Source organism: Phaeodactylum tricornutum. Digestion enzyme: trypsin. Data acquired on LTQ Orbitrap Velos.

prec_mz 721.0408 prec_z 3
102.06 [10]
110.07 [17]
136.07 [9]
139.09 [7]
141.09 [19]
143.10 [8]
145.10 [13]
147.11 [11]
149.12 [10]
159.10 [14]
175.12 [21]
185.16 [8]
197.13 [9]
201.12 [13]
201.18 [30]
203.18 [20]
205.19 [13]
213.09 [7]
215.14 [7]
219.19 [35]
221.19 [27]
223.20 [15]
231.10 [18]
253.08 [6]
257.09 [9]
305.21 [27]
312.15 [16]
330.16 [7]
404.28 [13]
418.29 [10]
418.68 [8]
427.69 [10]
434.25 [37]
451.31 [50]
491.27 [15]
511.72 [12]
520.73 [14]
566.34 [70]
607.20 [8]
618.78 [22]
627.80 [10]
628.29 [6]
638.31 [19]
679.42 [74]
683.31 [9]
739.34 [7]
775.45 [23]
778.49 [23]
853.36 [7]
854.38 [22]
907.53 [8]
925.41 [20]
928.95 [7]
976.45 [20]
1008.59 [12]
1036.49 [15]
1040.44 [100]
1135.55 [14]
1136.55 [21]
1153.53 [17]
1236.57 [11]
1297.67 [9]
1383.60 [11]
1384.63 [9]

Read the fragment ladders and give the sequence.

With a charge of 3+, the precursor at m/z 721.0408 amounts to 2160.101 Da as a neutral molecule.

y series from the C-terminal end, starting value H2O + H+ (19.018):
y1 451.31: +432.29 = K(+304.21)
y2 566.34: +115.03 = a gap consistent with D
y3 679.42: +113.08 = L/I
y4 778.49: +99.07 = V
y5 907.53: +129.04 = E
MH+ minus the last y ion: 1253.58 = unidentified residues

b ladder, starting at 1.007 for a proton, read from the N-terminus:
b1 434.25: +433.24 = E with the terminal +304.21
b2 491.27: +57.02 = G
b3 638.31: +147.04 = M(+15.99)
b5 854.38: +216.07 = a gap, perhaps D + T, or E + S
b6 925.41: +71.03 = A
b7 1040.44: +115.03 = D
b8 1153.53: +113.09 = L/I
b10 1383.60: +230.07 = a gap consistent with D + D

Between the cleavages of b 1153.53 and y 907.53, by the precursor mass: 101.06 = T

That gives (+304.21)-EGM(+15.99)[gap 216.07]ADLTEVL[gap 115.03]K(+304.21); these steps do not settle the rest. L is written for L/I.

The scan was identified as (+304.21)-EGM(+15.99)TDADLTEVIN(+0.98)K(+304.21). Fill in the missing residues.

The gap of 216.07 is TD, calculated 216.075.
The gap of 115.03 is N(+0.98), calculated 115.027.
Total: 2160.108 Da calculated, 2160.101 Da from the precursor.

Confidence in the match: 0.99
Ions assigned:
102.06	imm(E)
213.09	int(TE-H2O)
215.14	int(LT)
231.10	int(TE)
305.21	cleaved tag
312.15	int(DLT-H2O)
330.16	int(DLT)
434.25	b1
451.31	y1
491.27	b2
566.34	y2
638.31	b3
679.42	y3
778.49	y4
854.38	b5
907.53	y5
925.41	b6
1040.44	b7
1153.53	b8
1383.60	b10